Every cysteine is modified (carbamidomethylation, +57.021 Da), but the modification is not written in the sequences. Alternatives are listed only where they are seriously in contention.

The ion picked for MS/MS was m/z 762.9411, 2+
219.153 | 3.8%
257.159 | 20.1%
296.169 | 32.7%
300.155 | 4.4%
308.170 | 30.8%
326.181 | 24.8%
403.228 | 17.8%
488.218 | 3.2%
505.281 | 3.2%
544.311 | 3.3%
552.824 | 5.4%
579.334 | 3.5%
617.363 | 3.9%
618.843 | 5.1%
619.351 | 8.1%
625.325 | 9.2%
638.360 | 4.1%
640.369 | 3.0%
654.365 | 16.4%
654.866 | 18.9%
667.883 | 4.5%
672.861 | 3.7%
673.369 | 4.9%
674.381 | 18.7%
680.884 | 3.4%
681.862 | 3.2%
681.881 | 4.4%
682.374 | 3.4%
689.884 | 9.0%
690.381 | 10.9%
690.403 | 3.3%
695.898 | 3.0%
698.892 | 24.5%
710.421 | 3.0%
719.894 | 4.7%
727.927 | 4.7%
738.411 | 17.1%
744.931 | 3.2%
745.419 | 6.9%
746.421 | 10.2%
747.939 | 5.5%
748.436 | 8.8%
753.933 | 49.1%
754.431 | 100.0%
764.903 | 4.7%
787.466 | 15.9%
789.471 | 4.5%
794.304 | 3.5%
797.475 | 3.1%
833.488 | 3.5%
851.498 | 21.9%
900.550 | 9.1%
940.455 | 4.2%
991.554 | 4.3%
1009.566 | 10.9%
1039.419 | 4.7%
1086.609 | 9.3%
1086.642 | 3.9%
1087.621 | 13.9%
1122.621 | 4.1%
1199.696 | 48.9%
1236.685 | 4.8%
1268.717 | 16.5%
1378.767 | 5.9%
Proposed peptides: {"KQS(-h2o)LGELIGTLNAAK": 0.90}
Mods: dehydration on S3 | Chemical formula: C67H117N19O21 | Precursor error: +0.3 ppm | Share of listed intensity explained: 75% | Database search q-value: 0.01 | Source protein: Triosephosphate isomerase (TPI1, P60174) | Protein positions: 19-33 | Species: Homo sapiens | Order taken from the database: G5-E6
Fragment assignments:
  403.23 y4+
  617.36 y6+
  674.38 y7+
  787.47 y8+
  900.55 y9+
  1086.61 y11+
  1199.70 y12+
  1268.72 y13+
  698.89 y14++
  257.16 b2+
  326.18 b3+
  625.33 b6+
  738.41 b7+
  851.50 b8+
  1009.57 b10+
  505.28 b10++
  1236.69 b12+
  618.84 b12++
  654.37 b13++
  1378.77 b14+
  689.88 b14++
  690.38 y14-NH3++
  308.17 b3-H2O+
  833.49 b8-H2O+
  991.55 b10-H2O+
  552.82 b11-H2O++
  680.88 b14-H2O++
  710.42 a7+
  753.93 precursor-H2O++
  754.43 precursor-NH3++
  300.16 int LGE
  654.87 b13++ isotope

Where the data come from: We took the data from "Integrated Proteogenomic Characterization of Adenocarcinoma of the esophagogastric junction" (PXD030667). Taxonomy: Homo sapiens. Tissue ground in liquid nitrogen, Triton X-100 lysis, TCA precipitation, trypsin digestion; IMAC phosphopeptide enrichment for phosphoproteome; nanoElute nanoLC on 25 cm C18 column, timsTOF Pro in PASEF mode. Digestion was done with trypsin.